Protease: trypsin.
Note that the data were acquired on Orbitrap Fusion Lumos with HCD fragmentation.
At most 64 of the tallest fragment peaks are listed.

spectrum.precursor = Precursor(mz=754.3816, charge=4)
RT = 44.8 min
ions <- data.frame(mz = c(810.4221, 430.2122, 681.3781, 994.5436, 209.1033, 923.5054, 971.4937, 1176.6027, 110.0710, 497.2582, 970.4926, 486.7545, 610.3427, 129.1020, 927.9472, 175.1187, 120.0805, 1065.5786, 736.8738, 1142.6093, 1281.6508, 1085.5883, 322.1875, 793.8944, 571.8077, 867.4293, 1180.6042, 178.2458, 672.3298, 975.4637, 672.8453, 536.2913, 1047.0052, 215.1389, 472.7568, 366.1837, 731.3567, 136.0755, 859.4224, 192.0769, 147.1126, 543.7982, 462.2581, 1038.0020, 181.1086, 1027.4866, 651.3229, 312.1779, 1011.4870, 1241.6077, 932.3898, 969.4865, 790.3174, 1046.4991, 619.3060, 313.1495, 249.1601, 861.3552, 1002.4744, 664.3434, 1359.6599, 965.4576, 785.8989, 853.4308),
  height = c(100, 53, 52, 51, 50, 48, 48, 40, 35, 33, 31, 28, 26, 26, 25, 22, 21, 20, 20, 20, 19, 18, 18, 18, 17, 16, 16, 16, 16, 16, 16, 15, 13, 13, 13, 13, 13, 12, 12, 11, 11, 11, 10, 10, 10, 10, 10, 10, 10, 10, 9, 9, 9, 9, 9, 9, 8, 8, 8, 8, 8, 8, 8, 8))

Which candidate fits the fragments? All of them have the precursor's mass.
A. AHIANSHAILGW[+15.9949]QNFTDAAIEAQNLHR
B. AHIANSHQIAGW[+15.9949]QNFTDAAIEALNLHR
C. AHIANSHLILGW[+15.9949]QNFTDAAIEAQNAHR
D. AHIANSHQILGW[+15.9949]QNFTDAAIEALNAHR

AHIANSHQILGW[+15.9949]QNFTDAAIEALNAHR, labeled D.

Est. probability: 0.90
Peak identities:
m/z 110.0710: H immonium
m/z 120.0805: F immonium
m/z 175.1187: y1
m/z 181.1086: a2
m/z 209.1033: b2
m/z 312.1779: y2
m/z 322.1875: b3
m/z 366.1837: b7++
m/z 430.2122: b8++
m/z 462.2581: y8++
m/z 486.7545: b9++
m/z 497.2582: y4
m/z 571.8077: b11++
m/z 610.3427: y5
m/z 672.8453: b12++
m/z 681.3781: y6
m/z 731.3567: b7
m/z 736.8738: b13++
m/z 793.8944: b14++
m/z 810.4221: y7
m/z 859.4224: b8
m/z 867.4293: b15++
m/z 923.5054: y8
m/z 927.9472: y16-H2O++
m/z 965.4576: y17++
m/z 975.4637: b17++
m/z 994.5436: y9
m/z 1002.4744: b18-NH3++
m/z 1046.4991: b19++
m/z 1047.0052: b19++ iso1
m/z 1065.5786: y10
m/z 1085.5883: b10
m/z 1142.6093: b11
m/z 1180.6042: y11
m/z 1281.6508: y12